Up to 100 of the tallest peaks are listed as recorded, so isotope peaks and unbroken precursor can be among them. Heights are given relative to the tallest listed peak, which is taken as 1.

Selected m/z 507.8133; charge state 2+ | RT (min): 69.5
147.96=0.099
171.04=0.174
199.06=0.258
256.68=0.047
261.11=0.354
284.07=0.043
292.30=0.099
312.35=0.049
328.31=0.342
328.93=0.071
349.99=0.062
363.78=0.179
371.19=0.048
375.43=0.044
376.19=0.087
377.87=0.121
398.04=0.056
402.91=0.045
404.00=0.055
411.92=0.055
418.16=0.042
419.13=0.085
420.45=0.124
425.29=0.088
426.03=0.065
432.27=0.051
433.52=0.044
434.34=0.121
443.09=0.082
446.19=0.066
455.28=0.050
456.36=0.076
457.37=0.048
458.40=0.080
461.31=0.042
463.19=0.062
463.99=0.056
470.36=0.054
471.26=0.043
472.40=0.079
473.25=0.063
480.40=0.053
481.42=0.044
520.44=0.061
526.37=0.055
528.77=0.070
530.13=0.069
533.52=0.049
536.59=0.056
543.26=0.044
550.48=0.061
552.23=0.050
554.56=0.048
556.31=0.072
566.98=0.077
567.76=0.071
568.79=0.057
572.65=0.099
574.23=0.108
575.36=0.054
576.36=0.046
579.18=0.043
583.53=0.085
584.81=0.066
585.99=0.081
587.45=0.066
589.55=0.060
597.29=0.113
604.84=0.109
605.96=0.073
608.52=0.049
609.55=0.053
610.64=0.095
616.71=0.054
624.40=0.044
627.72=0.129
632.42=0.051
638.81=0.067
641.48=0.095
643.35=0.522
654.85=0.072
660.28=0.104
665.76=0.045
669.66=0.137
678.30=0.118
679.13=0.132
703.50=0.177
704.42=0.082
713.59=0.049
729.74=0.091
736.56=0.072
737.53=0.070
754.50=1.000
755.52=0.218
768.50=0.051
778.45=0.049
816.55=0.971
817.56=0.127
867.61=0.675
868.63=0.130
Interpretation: VVLKNSIIE (confident)
Chemical formula: C46H83N11O14
Share of listed intensity explained: 42%
Neutral mass: 1013.612 Da
Stretches of unproven order: K4-N5
Explained peaks: 147.96 y1, 171.04 a2, 199.06 b2, 261.11 y2, 312.35 b3, 377.87 b7++, 461.31 y4, 624.40 b6-NH3, 641.48 b6, 703.50 y6, 704.42 y6 isotope, 736.56 b7-H2O, 754.50 b7, 755.52 b7 isotope, 816.55 y7, 817.56 y7 isotope, 867.61 b8, 868.63 b8 isotope

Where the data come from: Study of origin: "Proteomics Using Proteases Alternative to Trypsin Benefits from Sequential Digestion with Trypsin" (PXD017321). The sample was obtained from Schizosaccharomyces pombe OY26. The sample: strain: oy26; material: whole cell lysate; extract: in-gel digest with GluC. The enzyme used for digestion was Glu-C. The peptide ions were fragmented by CID; the mass spectrometer was LTQ Orbitrap Elite. Low-resolution MS/MS; allow 0.5 m/z on fragment masses.